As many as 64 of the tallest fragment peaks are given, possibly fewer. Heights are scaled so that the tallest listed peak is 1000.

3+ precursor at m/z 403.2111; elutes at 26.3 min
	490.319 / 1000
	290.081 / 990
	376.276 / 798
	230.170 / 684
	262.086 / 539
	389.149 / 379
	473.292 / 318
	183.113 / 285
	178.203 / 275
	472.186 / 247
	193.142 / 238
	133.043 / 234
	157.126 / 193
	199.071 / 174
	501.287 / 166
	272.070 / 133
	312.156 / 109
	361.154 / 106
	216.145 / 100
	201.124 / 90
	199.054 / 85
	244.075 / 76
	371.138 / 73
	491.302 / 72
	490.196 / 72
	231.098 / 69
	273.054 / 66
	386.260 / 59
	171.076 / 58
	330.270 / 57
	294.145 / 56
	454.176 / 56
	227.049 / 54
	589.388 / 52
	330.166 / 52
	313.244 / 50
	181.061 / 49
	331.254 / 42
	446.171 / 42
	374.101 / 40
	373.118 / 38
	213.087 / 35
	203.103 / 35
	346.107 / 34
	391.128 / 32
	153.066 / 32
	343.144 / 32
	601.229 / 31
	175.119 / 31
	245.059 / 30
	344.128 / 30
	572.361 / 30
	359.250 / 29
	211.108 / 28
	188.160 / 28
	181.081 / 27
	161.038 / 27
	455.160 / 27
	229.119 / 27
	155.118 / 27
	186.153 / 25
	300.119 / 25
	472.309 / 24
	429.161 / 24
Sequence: C[Carbamidomethyl]EVTEVNK[TMT6plex], probability 99%
Modified residues: carbamidomethylation on C1 and a TMT 6/10/11-plex tag on K8; Formula: C47[13C]4H87N12[15N]O18S; Matched intensity: 72%; Taxon: Mus musculus; Observed mass: 1206.611 Da
Interpreted peaks:
	490.319 / 1000 = y_2
	290.081 / 990 = b_2
	376.276 / 798 = y_1
	230.170 / 684 = tag ion
	262.086 / 539 = a_2
	389.149 / 379 = b_3
	473.292 / 318 = y_2-NH3
	183.113 / 285 = internal-VT-H2O
	178.203 / 275 = ?
	472.186 / 247 = b_4-H2O
	193.142 / 238 = ?
	133.043 / 234 = a_1
	157.126 / 193 = ?
	199.071 / 174 = ?
	501.287 / 166 = ?
	272.070 / 133 = b_2-H2O
	312.156 / 109 = internal-EVT-H2O
	361.154 / 106 = a_3
	216.145 / 100 = ?
	201.124 / 90 = internal-VT
	199.054 / 85 = ?
	244.075 / 76 = ?
	371.138 / 73 = b_3-H2O
	491.302 / 72 = ?
	490.196 / 72 = b_4
	231.098 / 69 = internal-TE
	273.054 / 66 = ?
	386.260 / 59 = ?
	171.076 / 58 = ?
	330.270 / 57 = ?
	294.145 / 56 = ?
	454.176 / 56 = ?
	227.049 / 54 = ?
	589.388 / 52 = y_3
	330.166 / 52 = internal-EVT
	313.244 / 50 = ?
	181.061 / 49 = ?
	331.254 / 42 = ?
	446.171 / 42 = ?
	374.101 / 40 = ?
	373.118 / 38 = ?
	213.087 / 35 = internal-TE-H2O
	203.103 / 35 = internal-TE-CO
	346.107 / 34 = ?
	391.128 / 32 = ?
	153.066 / 32 = ?
	343.144 / 32 = ?
	601.229 / 31 = b_5-H2O
	175.119 / 31 = ?
	245.059 / 30 = ?
	344.128 / 30 = ?
	572.361 / 30 = y_3-NH3
	359.250 / 29 = y_1-NH3
	211.108 / 28 = internal-EV-H2O
	188.160 / 28 = ?
	181.081 / 27 = ?
	161.038 / 27 = ?
	455.160 / 27 = ?
	229.119 / 27 = internal-EV
	155.118 / 27 = ?
	186.153 / 25 = ?
	300.119 / 25 = ?
	472.309 / 24 = y_2-H2O
	429.161 / 24 = ?

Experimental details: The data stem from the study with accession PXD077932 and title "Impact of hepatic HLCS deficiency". Sample species: Mus musculus. For digestion, trypsin was used. Instrument: Orbitrap Fusion Lumos (fragmentation by HCD).